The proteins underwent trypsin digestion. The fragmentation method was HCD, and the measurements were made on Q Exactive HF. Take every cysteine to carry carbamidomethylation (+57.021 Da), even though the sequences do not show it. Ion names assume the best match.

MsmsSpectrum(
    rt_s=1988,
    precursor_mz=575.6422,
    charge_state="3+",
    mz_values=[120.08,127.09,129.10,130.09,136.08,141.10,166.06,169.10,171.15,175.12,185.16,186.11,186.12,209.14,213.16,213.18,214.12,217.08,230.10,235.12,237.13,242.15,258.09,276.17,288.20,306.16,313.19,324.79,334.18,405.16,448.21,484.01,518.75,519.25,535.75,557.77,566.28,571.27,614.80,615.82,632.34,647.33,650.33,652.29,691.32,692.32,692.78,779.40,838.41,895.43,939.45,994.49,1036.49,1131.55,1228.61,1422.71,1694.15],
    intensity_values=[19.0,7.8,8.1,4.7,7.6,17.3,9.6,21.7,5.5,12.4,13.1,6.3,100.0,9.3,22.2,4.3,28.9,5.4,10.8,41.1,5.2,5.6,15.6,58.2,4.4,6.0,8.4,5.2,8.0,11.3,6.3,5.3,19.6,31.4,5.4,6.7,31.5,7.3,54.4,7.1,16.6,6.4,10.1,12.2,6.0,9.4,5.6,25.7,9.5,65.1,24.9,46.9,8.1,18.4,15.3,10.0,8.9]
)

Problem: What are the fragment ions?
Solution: 186.12: a2, 895.43: y8, 276.17: y2, 614.80: y11++, 994.49: y9, 235.12: int. PH, 566.28: y10++, 214.12: b2, 213.16: int. VL, 169.10: int. AP, 120.08: F immonium, 1131.55: y10, 141.10: int. AP-CO, 1228.61: y11, 185.16: int. VL-CO, 175.12: y1, 650.33: y12++, 838.41: y7, 209.14: int. HV-CO, 313.19: b3, 334.18: int. PHV, 557.77: y10-NH3++, 306.16: int. APH, 237.13: int. HV

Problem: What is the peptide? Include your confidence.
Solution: NVVLAPHVGNATFETR
How sure: 0.99

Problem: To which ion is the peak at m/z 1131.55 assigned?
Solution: m/z 1131.55 = y10; the last 10 residues (HVGNATFETR), charge 1+.

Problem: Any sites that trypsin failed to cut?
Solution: The peptide contains none.